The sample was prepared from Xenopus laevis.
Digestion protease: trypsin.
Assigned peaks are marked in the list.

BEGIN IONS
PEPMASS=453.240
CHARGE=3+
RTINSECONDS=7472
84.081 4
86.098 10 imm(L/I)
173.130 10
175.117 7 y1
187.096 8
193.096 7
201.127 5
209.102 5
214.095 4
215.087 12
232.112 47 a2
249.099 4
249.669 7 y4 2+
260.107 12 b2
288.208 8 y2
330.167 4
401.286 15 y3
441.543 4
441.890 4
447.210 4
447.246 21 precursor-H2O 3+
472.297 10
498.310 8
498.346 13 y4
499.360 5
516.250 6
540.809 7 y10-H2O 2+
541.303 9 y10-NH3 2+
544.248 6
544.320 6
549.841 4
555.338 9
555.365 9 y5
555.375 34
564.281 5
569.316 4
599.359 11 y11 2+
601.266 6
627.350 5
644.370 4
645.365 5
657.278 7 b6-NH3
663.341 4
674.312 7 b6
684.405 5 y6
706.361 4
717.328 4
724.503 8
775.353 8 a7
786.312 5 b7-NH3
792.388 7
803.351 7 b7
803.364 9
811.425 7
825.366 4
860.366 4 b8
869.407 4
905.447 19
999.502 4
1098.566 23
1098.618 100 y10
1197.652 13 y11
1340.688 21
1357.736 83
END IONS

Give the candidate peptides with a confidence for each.
* C(cam)VSRNGEGPLLR (confident, 99%)